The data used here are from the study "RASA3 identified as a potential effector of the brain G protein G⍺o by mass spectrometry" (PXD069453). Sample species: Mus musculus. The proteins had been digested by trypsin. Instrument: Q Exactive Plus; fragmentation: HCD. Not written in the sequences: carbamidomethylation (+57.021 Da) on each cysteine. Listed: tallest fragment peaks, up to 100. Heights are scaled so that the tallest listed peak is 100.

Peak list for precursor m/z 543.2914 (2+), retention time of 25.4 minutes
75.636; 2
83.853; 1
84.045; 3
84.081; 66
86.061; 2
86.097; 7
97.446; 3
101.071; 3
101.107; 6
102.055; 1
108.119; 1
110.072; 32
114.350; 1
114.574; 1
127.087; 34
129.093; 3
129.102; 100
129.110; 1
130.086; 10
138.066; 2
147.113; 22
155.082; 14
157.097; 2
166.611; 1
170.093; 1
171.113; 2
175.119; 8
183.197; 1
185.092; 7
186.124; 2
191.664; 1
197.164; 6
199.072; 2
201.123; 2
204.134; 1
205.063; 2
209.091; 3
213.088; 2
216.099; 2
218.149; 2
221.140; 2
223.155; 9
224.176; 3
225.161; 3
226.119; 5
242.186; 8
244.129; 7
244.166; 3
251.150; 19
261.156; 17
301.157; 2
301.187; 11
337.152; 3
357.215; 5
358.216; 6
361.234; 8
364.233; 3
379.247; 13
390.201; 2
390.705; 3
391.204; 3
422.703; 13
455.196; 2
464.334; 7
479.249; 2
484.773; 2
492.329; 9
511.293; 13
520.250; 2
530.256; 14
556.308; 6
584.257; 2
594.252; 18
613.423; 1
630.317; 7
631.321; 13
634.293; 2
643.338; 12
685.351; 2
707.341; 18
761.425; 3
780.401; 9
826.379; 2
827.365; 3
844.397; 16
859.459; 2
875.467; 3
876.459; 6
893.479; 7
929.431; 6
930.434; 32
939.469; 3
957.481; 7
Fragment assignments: y1 (147.113), y2 (261.156), y3 (390.201), y5 (594.252), y6 (707.341), y7 (844.397), y7^2 (422.703), y8 (957.481), y8^2 (479.249), b2 (242.186), b3 (379.247), b4 (492.329), b8 (939.469), y1-H2O (129.102), y1-NH3 (130.086), y2-NH3 (244.129), y5-CH4SO (530.256), y6-CH4SO (643.338), y7-CH4SO (780.401), y7-NH3 (827.365), y7-CH4SO^2 (390.705), y8-CH4SO (893.479), b2-H2O (224.176), b2-NH3 (225.161), b3-H2O (361.234), a1 (101.107), a4 (464.334), parent-CH4SO^2 (511.293), LHI internal (364.233), imm(E-H2O) (84.045), imm(K-NH3) (84.081), imm(L/I) (86.097), imm(E) (102.055), imm(H) (110.072), y7-CH4SO^2 iso1 (391.204)
Suggested sequence: KLHIGM[Oxidation]ENK
Match confidence: near certain
Modified residues: oxidation on M6 | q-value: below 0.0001 | Protein's organism: Mus musculus | Measured neutral mass: 1084.568 Da | Order not shown by the fragments: G5-M6